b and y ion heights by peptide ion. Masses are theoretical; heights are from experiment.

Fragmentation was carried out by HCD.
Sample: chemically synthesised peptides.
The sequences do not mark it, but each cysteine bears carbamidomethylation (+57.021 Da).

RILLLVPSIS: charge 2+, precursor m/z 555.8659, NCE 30
106.050;20 [y(1)]
219.134;110 [y(2)]
305.226;10 [b(5)^2+]
306.166;30 [y(3)]
354.760;40 [b(6)^2+]
403.219;410 [y(4)]
496.361;40 [b(4)]
502.287;30 [y(5)]
609.445;310 [b(5)]
708.513;1000 [b(6)]
892.598;250 [b(8)]
1005.682;10 [b(9)]

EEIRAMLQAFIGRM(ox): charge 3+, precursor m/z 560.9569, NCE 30
166.053;20 [y(1)]
246.634;90 [y(4)^2+]
259.092;70 [b(2)]
320.168;140 [y(5)^2+]
322.154;30 [y(2)]
355.686;20 [y(6)^2+]
365.681;40 [b(6)^2+]
379.176;1000 [y(3)]
419.716;30 [y(7)^2+]
422.223;50 [b(7)^2+]
486.253;180 [b(8)^2+]
492.260;930 [y(4)]
521.771;140 [b(9)^2+]
528.278;30 [b(4)]
599.315;60 [b(5)]
639.328;940 [y(5)]
655.347;60 [y(11)^2+]
710.365;920 [y(6)]
711.889;130 [y(12)^2+]
730.355;360 [b(6)]
758.409;50 [b(13)^2+]
776.410;20 [y(13)^2+]
838.424;170 [y(7)]
843.439;540 [b(7)]
951.508;30 [y(8)]
971.498;180 [b(8)]
1042.535;290 [b(9)]
1189.603;90 [b(10)]

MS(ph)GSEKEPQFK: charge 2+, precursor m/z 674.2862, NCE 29
147.113;280 [y(1)]
294.181;490 [y(2)]
496.756;110 [y(8)^2+]
519.293;1000 [y(4)]
525.267;290 [y(9)^2+]
608.766;80 [y(10)^2+]
648.335;320 [y(5)]
776.430;280 [y(6)]
905.473;110 [y(7)]
992.505;60 [y(8)]
1049.526;40 [y(9)]

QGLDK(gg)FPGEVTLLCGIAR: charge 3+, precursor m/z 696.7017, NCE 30
175.119;70 [y(1)]
186.087;50 [b(2)]
246.156;70 [y(2)]
288.650;40 [y(5)^2+]
299.171;50 [b(3)]
345.192;100 [y(6)^2+]
359.240;30 [y(3)]
401.734;40 [y(7)^2+]
414.198;40 [b(4)]
416.262;310 [y(4)]
452.258;30 [y(8)^2+]
479.243;10 [b(8)^2+]
543.764;50 [b(9)^2+]
576.292;880 [y(5)]
593.299;40 [b(10)^2+]
643.350;130 [y(12)^2+]
656.336;40 [b(5)]
689.376;1000 [y(6)]
716.884;40 [y(13)^2+]
802.460;560 [y(7)]
903.508;830 [y(8)]
957.479;30 [b(8)]
1002.576;200 [y(9)]
1086.521;80 [b(9)]
1131.619;40 [y(10)]
1185.590;30 [b(10)]
1188.641;60 [y(11)]
1285.693;110 [y(12)]

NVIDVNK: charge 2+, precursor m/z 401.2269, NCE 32
147.113;220 [y(1)]
214.119;330 [b(2)]
261.156;880 [y(2)]
294.671;40 [y(5)^2+]
327.203;20 [b(3)]
360.224;500 [y(3)]
442.230;60 [b(4)]
475.251;830 [y(4)]
588.335;1000 [y(5)]
687.404;50 [y(6)]

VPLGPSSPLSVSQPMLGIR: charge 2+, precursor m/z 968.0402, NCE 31
175.119;200 [y(1)]
197.128;310 [b(2)]
288.203;60 [y(2)]
310.213;50 [b(3)]
345.224;110 [y(3)]
367.234;190 [b(4)]
458.309;40 [y(4)]
551.319;40 [b(6)]
638.351;90 [b(7)]
649.368;130 [y(12)^2+]
686.402;400 [y(6)]
692.884;40 [y(13)^2+]
784.927;130 [y(15)^2+]
813.438;210 [y(16)^2+]
814.460;110 [y(7)]
848.488;50 [b(9)]
869.980;50 [y(17)^2+]
901.492;460 [y(8)]
918.506;400 [y(18)^2+]
935.520;80 [b(10)]
1000.561;160 [y(9)]
1087.593;300 [y(10)]
1200.677;100 [y(11)]
1249.679;30 [b(13)]
1297.730;1000 [y(12)]
1384.762;200 [y(13)]
1471.794;70 [y(14)]
1568.846;290 [y(15)]
1625.868;290 [y(16)]
1738.952;220 [y(17)]
1836.005;30 [y(18)]

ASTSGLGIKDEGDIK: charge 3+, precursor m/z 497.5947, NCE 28
147.113;130 [y(1)]
159.076;190 [b(2)]
260.197;500 [y(2)]
402.709;20 [y(7)^2+]
432.245;40 [y(4)]
459.251;10 [y(8)^2+]
487.761;90 [y(9)^2+]
544.303;70 [y(10)^2+]
561.288;60 [y(5)]
572.814;270 [y(11)^2+]
616.330;600 [y(12)^2+]
666.854;1000 [y(13)^2+]
676.315;90 [y(6)]
710.370;490 [y(14)^2+]
804.410;90 [y(7)]
917.494;20 [y(8)]
974.515;90 [y(9)]
1144.621;20 [y(11)]

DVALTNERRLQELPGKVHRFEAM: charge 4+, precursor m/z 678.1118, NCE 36
150.058;968 [y(1)]
215.103;516 [b(2)]
221.095;194 [y(2)]
286.140;387 [b(3)]
395.687;548 [y(6)^2+]
399.224;65 [b(4)]
445.221;226 [y(7)^2+]
509.269;65 [y(8)^2+]
528.283;97 [b(9)^2+]
586.306;226 [y(10)^2+]
640.694;258 [b(17)^3+]
642.848;65 [y(11)^2+]
653.308;355 [y(5)]
656.363;226 [y(16)^3+]
686.380;161 [b(18)^3+]
699.378;290 [y(17)^3+]
713.376;709 [b(12)^2+]
738.414;97 [b(19)^3+]
769.918;452 [b(13)^2+]
771.074;65 [y(19)^3+]
787.436;65 [b(20)^3+]
790.366;1000 [y(6)]
808.769;97 [y(20)^3+]
818.444;65 [b(14)^2+]
830.451;581 [b(21)^3+]
832.448;323 [y(21)^3+]
846.955;548 [b(15)^2+]
889.435;387 [y(7)]
911.003;677 [b(16)^2+]
960.537;65 [b(17)^2+]
1074.551;65 [y(9)]
1171.604;97 [y(10)]

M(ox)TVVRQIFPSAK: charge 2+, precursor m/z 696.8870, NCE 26
147.113;233 [y(1)]
218.150;186 [y(2)]
249.090;70 [b(2)]
305.182;23 [y(3)]
348.159;23 [b(3)]
402.235;1000 [y(4)]
422.739;93 [b(7)^2+]
496.273;116 [b(8)^2+]
549.303;256 [y(5)]
588.316;23 [b(10)^2+]
623.834;23 [b(11)^2+]
844.471;279 [b(7)]
946.547;70 [y(8)]
991.539;977 [b(8)]
1045.615;23 [y(9)]
1175.624;140 [b(10)]
1246.661;163 [b(11)]

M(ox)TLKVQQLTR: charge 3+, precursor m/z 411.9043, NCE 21
175.119;40 [y(1)]
195.129;20 [y(3)^2+]
249.090;100 [b(2)]
259.158;20 [y(4)^2+]
276.167;200 [y(2)]
323.188;20 [y(5)^2+]
359.202;30 [b(6)^2+]
362.174;20 [b(3)]
372.722;20 [y(6)^2+]
389.251;300 [y(3)]
423.231;20 [b(7)^2+]
436.769;340 [y(7)^2+]
493.311;1000 [y(8)^2+]
517.309;230 [y(4)]
543.835;340 [y(9)^2+]
645.368;70 [y(5)]
717.396;20 [b(6)]
744.436;100 [y(6)]

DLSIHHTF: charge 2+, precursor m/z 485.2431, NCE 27
166.086;420 [y(1)]
229.118;430 [b(2)]
267.134;170 [y(2)]
271.130;40 [y(4)^2+]
316.150;210 [b(3)]
371.188;420 [y(6)^2+]
402.704;120 [b(7)^2+]
404.193;310 [y(3)]
427.730;210 [y(7)^2+]
541.252;370 [y(4)]
566.293;60 [b(5)]
654.336;160 [y(5)]
703.352;130 [b(6)]
741.368;1000 [y(6)]
804.400;100 [b(7)]

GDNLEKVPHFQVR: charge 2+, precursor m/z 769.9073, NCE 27
175.119;80 [y(1)]
274.187;30 [y(2)]
287.099;130 [b(3)]
392.217;30 [y(6)^2+]
400.183;80 [b(4)]
402.246;50 [y(3)]
505.798;50 [y(8)^2+]
529.225;90 [b(5)]
549.314;30 [y(4)]
657.320;50 [b(6)]
683.883;160 [y(11)^2+]
686.373;30 [y(5)]
756.389;490 [b(7)]
783.426;1000 [y(6)]
882.494;280 [y(7)]
1010.589;140 [y(8)]
1139.632;140 [y(9)]